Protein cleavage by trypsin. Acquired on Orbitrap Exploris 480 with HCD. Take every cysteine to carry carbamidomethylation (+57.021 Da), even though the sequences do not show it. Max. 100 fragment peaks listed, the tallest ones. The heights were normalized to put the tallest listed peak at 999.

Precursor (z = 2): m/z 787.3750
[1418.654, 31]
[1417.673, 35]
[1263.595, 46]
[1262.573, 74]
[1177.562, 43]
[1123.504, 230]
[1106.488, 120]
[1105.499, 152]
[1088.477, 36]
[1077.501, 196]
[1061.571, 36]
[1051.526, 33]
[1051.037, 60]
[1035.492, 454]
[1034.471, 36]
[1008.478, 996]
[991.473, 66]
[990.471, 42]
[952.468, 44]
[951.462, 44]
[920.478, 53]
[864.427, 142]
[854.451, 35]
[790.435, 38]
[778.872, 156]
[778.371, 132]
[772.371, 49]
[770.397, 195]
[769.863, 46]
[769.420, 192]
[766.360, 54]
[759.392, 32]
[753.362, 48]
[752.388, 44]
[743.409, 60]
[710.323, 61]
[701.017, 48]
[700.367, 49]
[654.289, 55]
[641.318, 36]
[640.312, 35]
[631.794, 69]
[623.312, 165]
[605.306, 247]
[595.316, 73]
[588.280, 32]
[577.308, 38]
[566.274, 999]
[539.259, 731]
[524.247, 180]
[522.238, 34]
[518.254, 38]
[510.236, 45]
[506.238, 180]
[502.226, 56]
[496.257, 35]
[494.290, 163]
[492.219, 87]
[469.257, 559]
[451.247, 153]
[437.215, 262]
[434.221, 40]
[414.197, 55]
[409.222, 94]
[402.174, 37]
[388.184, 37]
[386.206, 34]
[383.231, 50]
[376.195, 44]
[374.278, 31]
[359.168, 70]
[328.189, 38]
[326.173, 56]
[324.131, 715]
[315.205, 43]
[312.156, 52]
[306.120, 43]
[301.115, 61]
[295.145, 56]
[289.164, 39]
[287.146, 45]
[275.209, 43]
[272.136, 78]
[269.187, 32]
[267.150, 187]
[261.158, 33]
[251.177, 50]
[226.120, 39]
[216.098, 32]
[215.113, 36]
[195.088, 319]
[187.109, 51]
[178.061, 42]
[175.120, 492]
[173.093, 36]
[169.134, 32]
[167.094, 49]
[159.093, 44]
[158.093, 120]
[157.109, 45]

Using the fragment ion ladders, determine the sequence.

Precursor m/z 787.3750 at 2+ works out to 1572.735 Da neutral mass.

y series, C-terminal end first, starting from the mass of water plus a proton (19.018):
y1 175.120: +156.102 = R
y ion 289.164: +114.044 = maybe N, or G + G
y ion 376.195: +87.031 = S
y ion 539.259: +163.064 = Y
y ion 654.289: +115.030 = D
y ion 864.427: +210.138 = a gap consistent with L/I + P
y ion 951.462: +87.035 = S
y ion 1008.478: +57.016 = G
y ion 1123.504: +115.026 = maybe D
Spacing between the final y ion and MH+: 450.24 = residues left unassigned

Start at 1.007 (a proton) and follow the b series from the N-terminus:
b2 295.145: +294.138 = maybe F + F
b3 451.247: +156.102 = R
b4 566.274: +115.027 = maybe D
b6 710.323: +144.049 = a gap consistent with G + S
b ion 1035.492: +325.169 = residues left unassigned

So far the sequence reads [294.138 Da]R[115.027 Da]GS[210.138 Da]DYS[114.044 Da]R, with masses in place of the unread parts.

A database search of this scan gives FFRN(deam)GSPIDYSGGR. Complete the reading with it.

294.138 = FF (calculated 294.137)
115.027 = N(deam) (calculated 115.027)
210.138 = PI (calculated 210.137)
114.044 = GG (calculated 114.043)
Peptide mass: 1572.732 Da (calculated).

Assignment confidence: very strong, 99%
Annotated peaks: 157.109 (y1-H2O), 158.093 (y1-NH3), 175.120 (y1), 215.113 (y2-NH3), 267.150 (a2), 272.136 (y3-NH3), 289.164 (y3), 295.145 (b2), 326.173 (PID internal), 359.168 (y4-NH3), 376.195 (y4), 434.221 (b3-NH3), 451.247 (b3), 518.254 (b9++), 522.238 (y5-NH3), 539.259 (y5), 566.274 (b4), 631.794 (y12-NH3++), 640.312 (y12++), 654.289 (y6), 710.323 (b6), 778.371 (p-H2O++), 778.872 (p-NH3++), 864.427 (y8), 951.462 (y9), 952.468 (y9 13C), 990.471 (y10-H2O), 1008.478 (y10), 1035.492 (b9), 1105.499 (y11-H2O), 1106.488 (y11-NH3), 1123.504 (y11), 1262.573 (y12-NH3)